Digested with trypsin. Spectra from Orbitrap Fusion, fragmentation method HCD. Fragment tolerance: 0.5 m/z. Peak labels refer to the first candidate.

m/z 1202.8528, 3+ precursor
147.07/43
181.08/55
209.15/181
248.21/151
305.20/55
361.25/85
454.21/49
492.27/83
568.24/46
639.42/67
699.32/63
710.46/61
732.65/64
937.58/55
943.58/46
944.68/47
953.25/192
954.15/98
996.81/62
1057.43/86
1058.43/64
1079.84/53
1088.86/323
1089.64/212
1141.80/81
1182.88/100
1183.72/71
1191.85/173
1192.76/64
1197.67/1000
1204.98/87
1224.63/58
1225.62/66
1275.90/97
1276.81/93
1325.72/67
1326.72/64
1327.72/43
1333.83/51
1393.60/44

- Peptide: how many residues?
  The peptide has 33 residues.

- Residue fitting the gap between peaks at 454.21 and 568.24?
  Here the gap is 114.03, a match for asparagine (N) with its residue mass of 114.04.

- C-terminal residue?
  Lysine (K)

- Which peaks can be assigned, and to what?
  147.07: y1 +K; 248.21: y2 +T; 361.25: y3 +I; 492.27: y4 +M; 639.42: y5 +F; 710.46: y6 +A; 937.58: y8 +NI; 1224.63: y11 +ATD; 1325.72: y12 +T; 953.25: y17 2+; 996.81: y18 2+ +S; 1088.86: y20 2+ +PS; 1182.88: y22 2+ +ST; 1275.90: y24 2+ +GE; 209.15: b2 +HA; 454.21: b4 +NM; 568.24: b5 +N; 699.32: b6 +M; 1057.43: b9 +NED; 1141.80: b21 2+; 1191.85: b22 2+ +T; 305.20: b3-H2O; 1225.62: b11-H2O; 1058.43: b9 M+1; 1326.72: y12 M+1

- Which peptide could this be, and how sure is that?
  HANMNMNEDGESTPSSPSEEHTATDNIAFMITK [very strong]

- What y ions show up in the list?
  y1, y2, y3, y4, y5, y6, y8, y11, y12, y17, y18, y20, y22 and y24.

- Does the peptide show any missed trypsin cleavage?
  Missed sites: 0.

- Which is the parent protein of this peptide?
  Sickle tail protein (Skt, A2AQ25), residues 1362 to 1394; number of other genes with the same peptide: 1.